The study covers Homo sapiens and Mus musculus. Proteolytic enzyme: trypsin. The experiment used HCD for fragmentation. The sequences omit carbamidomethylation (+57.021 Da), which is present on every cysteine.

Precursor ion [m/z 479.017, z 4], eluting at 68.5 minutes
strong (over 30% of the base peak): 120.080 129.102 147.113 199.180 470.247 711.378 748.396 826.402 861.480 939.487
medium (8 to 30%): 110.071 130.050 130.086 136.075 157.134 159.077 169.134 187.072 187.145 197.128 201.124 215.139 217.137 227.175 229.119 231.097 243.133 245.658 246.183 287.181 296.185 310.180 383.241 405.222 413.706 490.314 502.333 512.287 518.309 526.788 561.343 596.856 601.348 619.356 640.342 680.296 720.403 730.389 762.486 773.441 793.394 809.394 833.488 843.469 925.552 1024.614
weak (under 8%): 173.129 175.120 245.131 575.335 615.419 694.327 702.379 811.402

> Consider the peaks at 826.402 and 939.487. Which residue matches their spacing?
Gap of 113.085 observed, consistent with residue mass 113.084 for leucine or isoleucine (L/I).

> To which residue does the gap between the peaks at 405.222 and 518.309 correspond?
They sit 113.087 apart, and that matches leucine or isoleucine (L/I) (residue mass 113.084).

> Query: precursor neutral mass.
Taking the proton mass 1.00728 off the m/z and then multiplying by 4 gives 1912.039 Da.

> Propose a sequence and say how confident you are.
FRTLTELILDAQEHVK 0.99

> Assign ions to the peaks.
826.402 -> y7, 748.396 -> b6, 199.180 -> int(LI-CO), 120.080 -> imm(F), 939.487 -> y8, 470.247 -> y8(2+), 861.480 -> b7, 711.378 -> y6, 147.113 -> y1, 129.102 -> y1-H2O, 227.175 -> int(LI), 518.309 -> b4, 601.348 -> b5-H2O, 130.086 -> y1-NH3, 383.241 -> y3, 229.119 -> int(LD), 720.403 -> a6, 413.706 -> y7(2+), 640.342 -> y5, 512.287 -> y4, 201.124 -> int(LD-CO), 619.356 -> b5, 405.222 -> b3, 215.139 -> int(TL), 187.145 -> int(TL-CO), 526.788 -> y9(2+), 110.071 -> imm(H), 243.133 -> int(EL), 310.180 -> b5(2+), 197.128 -> int(TL-H2O), 833.488 -> a7, 490.314 -> a4, 843.469 -> b7-H2O, 231.097 -> int(TE), 730.389 -> b6-H2O, 246.183 -> y2, 159.077 -> int(DA-CO), 187.072 -> int(DA)
Probable co-eluting peptide: IMAPVYFILGGKK (3+, m/z 479.62): 245.131 -> b2, 502.333 -> y5, 615.419 -> y6, 762.486 -> y7, 925.552 -> y8, 1024.614 -> y9